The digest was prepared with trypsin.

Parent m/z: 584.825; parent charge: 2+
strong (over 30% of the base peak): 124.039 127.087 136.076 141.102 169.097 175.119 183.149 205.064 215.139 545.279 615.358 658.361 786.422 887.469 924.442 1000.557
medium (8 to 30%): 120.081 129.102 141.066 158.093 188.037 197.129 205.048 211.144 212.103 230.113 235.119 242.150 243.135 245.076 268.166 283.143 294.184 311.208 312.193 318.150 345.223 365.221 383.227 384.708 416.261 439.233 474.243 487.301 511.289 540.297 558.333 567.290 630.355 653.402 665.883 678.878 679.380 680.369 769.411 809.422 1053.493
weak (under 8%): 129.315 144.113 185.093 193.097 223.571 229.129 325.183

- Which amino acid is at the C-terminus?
  Arginine (R)

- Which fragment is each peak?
  y1 +R = 175.119, y4 +NNA = 474.243, y5 +A = 545.279, y6 +I = 658.361, y7 +Q = 786.422, y8 +T = 887.469, y9 +L = 1000.557, b2 +AP = 169.097, b4 +LT = 383.227, b5 +Q = 511.289, y1-NH3 = 158.093, y2-NH3 = 229.129, y10-H2O(2+) = 540.297, b4-H2O = 365.221, a2 = 141.102, internal-PL-CO = 183.149, internal-LT-H2O = 197.129, internal-PL = 211.144, internal-TQ-H2O = 212.103, internal-LT = 215.139, internal-TQ = 230.113, internal-QI = 242.150, internal-PLT-H2O = 294.184, internal-PLT = 312.193

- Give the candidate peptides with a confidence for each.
  * APLTQIANNAR: 0.99